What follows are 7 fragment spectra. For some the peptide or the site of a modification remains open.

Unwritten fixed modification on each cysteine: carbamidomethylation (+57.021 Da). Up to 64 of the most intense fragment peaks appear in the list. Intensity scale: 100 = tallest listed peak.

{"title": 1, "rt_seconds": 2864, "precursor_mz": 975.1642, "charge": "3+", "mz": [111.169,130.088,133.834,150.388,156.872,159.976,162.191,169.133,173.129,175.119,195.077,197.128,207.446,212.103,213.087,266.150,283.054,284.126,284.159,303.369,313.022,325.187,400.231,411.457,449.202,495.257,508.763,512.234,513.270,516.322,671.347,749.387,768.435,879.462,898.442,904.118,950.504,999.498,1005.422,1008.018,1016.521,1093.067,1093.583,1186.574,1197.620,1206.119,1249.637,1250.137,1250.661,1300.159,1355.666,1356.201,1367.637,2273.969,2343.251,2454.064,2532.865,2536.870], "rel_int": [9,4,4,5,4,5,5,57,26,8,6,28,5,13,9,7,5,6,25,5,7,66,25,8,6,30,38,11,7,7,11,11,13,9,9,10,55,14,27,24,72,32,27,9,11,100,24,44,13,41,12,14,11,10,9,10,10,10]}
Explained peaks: y1 (175.119), y4 (400.231), y10 (1016.521), y10 2+ (508.763), y13 2+ (671.347), y15 2+ (749.387), y17 2+ (879.462), y19 2+ (950.504), y20 2+ (1008.018), y22 2+ (1093.067), y24 2+ (1206.119), y25 2+ (1249.637), y26 2+ (1300.159), b2 (197.128), b3 (325.187), b5 (513.270), y9-NH3 (898.442), y10-NH3 (999.498), y27-NH3 2+ (1355.666), b5-H2O (495.257), a2 (169.133), PEG internal (284.126), PEGLD internal (512.234), y25 2+ iso1 (1250.137)
Peptide: PVQTSPEGLDAAFIGVPLDTGTSNRPGAR
Confidence: 90%
Also possible: none in contention
Source protein: Guanidino acid hydrolase, mitochondrial (AGMAT, Q9BSE5); Residues whose order the peaks leave open: P1-V2, P6-E7, G8-L9, F13-I14, G15-V16, P17-D19, T20-R25, P26-A28

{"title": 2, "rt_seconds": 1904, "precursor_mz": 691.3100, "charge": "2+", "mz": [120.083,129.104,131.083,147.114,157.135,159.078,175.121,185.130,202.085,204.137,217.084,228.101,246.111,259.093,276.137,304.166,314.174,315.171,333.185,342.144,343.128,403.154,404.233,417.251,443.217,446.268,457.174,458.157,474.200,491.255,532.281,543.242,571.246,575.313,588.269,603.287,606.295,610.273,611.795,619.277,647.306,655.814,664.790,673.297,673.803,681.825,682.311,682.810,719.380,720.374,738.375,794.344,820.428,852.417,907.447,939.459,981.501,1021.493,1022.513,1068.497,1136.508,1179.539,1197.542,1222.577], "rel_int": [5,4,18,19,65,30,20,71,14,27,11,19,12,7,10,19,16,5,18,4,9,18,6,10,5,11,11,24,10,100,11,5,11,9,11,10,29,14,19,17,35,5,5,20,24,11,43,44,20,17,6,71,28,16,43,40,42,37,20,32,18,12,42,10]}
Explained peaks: y1 (147.114), y3 (404.233), y5 (606.295), y6 (719.380), y7 (820.428), y9 (1021.493), y11 (1222.577), y11 2+ (611.795), y12 2+ (647.306), b2 (159.078), b3 (246.111), b5 (474.200), y1-H2O (129.104), y11-NH3 2+ (603.287), b3-H2O (228.101), b4-H2O (342.144), b4-NH3 (343.128), b5-NH3 (457.174), a2 (131.083), precursor-H2O 2+ (681.825), precursor-NH3 2+ (682.311), precursor-NH3 2+ iso1 (682.810)
Peptide: SASNNSTIDSAWK selected as M+1
Confidence: 90%
Also possible: none in contention
Source protein: E3 ubiquitin-protein ligase HUWE1 (HUWE1, Q7Z6Z7); Residues whose order the peaks leave open: D9-S10, A11-W12

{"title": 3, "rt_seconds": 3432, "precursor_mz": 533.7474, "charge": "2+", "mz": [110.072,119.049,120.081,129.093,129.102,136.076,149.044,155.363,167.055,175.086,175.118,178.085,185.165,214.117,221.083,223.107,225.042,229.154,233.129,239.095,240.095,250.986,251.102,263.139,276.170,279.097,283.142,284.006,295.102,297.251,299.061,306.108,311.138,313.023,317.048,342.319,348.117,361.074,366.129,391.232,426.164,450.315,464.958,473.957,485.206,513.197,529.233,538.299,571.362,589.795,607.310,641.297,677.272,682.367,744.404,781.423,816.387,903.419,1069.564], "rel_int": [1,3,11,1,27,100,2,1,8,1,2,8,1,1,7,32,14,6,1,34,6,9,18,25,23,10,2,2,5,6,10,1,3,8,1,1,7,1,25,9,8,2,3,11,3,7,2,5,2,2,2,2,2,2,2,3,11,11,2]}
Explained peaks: y2 (263.139), y3 (391.232), y4 (538.299), y6 (816.387), y7 (903.419), b2 (251.102), b3 (366.129), b3-H2O (348.117), a2 (223.107), FK internal (276.170), DY internal (279.097), YF-CO internal (283.142), YF internal (311.138), DYF internal (426.164), SDYF internal (513.197), F immonium (120.081), Y immonium (136.076)
Peptide: YSDYFKPF
Confidence: 99%
Also possible: none in contention
Source protein: Cytochrome P450 2E1 (CYP2E1, P05181); Residues whose order the peaks leave open: P7-F8

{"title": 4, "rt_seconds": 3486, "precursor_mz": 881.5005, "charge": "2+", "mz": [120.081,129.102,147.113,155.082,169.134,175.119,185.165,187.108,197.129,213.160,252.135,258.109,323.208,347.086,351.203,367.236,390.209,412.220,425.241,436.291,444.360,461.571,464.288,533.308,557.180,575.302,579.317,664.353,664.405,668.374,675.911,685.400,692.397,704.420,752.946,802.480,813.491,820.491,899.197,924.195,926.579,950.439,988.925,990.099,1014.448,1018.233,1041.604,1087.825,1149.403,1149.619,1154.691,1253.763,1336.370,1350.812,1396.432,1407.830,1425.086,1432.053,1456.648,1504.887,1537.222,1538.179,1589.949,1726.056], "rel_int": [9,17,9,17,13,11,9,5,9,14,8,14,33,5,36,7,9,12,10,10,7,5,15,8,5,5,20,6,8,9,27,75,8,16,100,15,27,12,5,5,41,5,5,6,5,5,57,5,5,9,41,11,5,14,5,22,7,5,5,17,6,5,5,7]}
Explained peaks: y1 (175.119), y3 (390.209), y6 (685.400), y7 (813.491), y8 (926.579), y9 (1041.604), y10 (1154.691), y11 (1253.763), y12 (1350.812), y12 2+ (675.911), y13 (1407.830), y13 2+ (704.420), y14 (1504.887), y14 2+ (752.946), y15 2+ (802.480), b2 (258.109), y6-NH3 (668.374), b11-NH3 2+ (579.317), PG internal (155.082), VP-CO internal (169.134), VL-CO internal (185.165), VP internal (197.129), VL internal (213.160), PGP internal (252.135), VPGP internal (351.203), GPVL internal (367.236), PVLD internal (425.241), PGPVL internal (464.288)
Peptide: (carb)-DVPGPVLDLKPVVTNR
Confidence: 99%
Also possible: none in contention
Source protein: Titin (TTN, Q8WZ42); Residues whose order the peaks leave open: P11-V13, T14-N15

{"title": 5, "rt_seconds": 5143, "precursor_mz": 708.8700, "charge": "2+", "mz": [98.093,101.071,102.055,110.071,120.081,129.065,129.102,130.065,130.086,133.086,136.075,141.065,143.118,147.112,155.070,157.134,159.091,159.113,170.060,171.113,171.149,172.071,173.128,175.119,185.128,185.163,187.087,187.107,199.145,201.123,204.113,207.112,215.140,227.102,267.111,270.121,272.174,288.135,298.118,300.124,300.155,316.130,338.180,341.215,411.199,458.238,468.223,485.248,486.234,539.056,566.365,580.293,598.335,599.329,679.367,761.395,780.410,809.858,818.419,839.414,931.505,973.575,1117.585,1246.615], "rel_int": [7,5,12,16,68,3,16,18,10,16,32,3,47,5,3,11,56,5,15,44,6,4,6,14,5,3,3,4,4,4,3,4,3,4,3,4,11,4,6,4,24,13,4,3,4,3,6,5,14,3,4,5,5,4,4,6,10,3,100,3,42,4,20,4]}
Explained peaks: y1 (175.119), y2 (338.180), y3 (485.248), y4 (598.335), y5 (761.395), y6 (818.419), y7 (931.505), y8 (1117.585), b4 (599.329), y3-NH3 (468.223), b7-NH3 2+ (458.238), a2 (272.174), LG-CO internal (143.118), LG internal (171.113), TW internal (288.135), F immonium (120.081), Y immonium (136.075), W immonium (159.091)
Peptide: (ac)-RTWLGYLFYR
Confidence: 99%
Also possible: none in contention
Source protein: Probable thioesterase PNKD (PNKD, Q8N490); Residues whose order the peaks leave open: R1-T2

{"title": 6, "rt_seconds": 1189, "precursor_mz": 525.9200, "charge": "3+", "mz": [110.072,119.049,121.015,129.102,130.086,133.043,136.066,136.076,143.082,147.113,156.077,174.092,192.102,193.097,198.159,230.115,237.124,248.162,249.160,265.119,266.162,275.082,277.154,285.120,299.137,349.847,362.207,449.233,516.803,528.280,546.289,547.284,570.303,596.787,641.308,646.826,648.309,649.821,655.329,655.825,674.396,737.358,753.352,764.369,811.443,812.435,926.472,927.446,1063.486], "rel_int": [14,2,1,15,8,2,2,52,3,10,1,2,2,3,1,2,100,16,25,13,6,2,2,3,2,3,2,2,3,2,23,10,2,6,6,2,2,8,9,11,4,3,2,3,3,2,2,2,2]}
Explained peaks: y1 (147.113), y2 (248.162), y3 (362.207), y4 (449.233), y5 (546.289), y6 (674.396), y7 (811.443), y8 (926.472), y10 2+ (570.303), b2 (277.154), y1-H2O (129.102), y1-NH3 (130.086), y5-H2O (528.280), y11-H2O 2+ (641.308), a2 (249.160), HK internal (266.162), CN internal (275.082), PSN internal (299.137), H immonium (110.072), C(cam) immonium (133.043), Y immonium (136.076)
Peptide: YICNVN(deam)HKPSNTK
Confidence: 75%
Also possible: YICN(deam)VNHKPSNTK [5%]; YICNVNHKPSNTK selected as M+1 [5%]

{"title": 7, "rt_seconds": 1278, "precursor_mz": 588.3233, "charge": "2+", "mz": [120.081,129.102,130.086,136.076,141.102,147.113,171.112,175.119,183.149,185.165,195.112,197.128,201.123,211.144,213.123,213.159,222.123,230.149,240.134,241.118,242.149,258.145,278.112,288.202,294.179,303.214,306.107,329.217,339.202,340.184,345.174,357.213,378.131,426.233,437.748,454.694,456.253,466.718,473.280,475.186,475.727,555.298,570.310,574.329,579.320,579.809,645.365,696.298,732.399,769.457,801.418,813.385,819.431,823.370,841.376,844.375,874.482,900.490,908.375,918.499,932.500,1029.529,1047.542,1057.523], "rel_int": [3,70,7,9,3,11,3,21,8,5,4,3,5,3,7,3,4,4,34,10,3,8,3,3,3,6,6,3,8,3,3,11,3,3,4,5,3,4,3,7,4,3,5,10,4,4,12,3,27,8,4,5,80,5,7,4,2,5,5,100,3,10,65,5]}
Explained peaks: y1 (175.119), y2 (288.202), y4 (473.280), y5 (574.329), y6 (645.365), y7 (732.399), y8 (819.431), y9 (918.499), y10 (1047.542), b2 (258.145), b3 (357.213), y4-NH3 (456.253), y8-H2O (801.418), y9-H2O (900.490), y10-H2O (1029.529), b2-H2O (240.134), b2-NH3 (241.118), b3-H2O (339.202), b3-NH3 (340.184), b4-H2O (426.233), a2 (230.149), a3 (329.217), precursor-H2O 2+ (579.320), precursor-NH3 2+ (579.809), VSSA internal (345.174)
Peptide: KEVSSATNALR
Confidence: 99%
Also possible: none in contention
Source protein: U1 small nuclear ribonucleoprotein A (SNRPA, P09012); Residues whose order the peaks leave open: N8-A9

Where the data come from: The analysed material came from Homo sapiens. Peptides were fragmented with HCD.